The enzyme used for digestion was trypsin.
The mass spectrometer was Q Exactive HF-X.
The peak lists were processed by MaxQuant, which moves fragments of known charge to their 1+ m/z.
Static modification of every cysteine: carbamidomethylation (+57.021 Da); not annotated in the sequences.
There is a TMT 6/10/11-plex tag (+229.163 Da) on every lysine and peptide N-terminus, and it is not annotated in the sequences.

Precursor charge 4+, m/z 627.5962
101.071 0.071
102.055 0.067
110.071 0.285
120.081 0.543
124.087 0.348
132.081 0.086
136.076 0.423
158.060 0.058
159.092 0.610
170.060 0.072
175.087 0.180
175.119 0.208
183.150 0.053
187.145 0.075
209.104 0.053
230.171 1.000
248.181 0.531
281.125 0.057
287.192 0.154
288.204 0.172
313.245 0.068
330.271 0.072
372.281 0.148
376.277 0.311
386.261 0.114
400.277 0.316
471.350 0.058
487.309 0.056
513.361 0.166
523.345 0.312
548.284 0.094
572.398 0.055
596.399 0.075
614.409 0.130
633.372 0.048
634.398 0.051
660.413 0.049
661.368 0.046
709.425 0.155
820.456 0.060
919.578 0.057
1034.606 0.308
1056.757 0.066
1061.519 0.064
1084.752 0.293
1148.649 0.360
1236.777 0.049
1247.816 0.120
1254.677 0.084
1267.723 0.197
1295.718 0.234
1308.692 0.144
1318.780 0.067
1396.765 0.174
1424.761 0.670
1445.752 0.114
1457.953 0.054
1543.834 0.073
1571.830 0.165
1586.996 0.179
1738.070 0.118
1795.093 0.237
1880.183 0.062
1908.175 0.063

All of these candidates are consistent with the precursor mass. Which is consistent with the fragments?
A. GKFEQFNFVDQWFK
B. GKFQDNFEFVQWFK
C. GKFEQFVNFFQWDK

Chosen: B (GKFQDNFEFVQWFK).

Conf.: firm
What each peak is:
101.071 imm. Q
102.055 imm. E
120.081 imm. F
159.092 imm. W
230.171 whole tag
287.192 b1
376.277 y1
523.345 y2
709.425 y3
820.456 y4-NH3
919.578 b4
1034.606 b5
1148.649 b6
1267.723 a7
1295.718 b7
1396.765 a8
1424.761 b8
1543.834 a9
1571.830 b9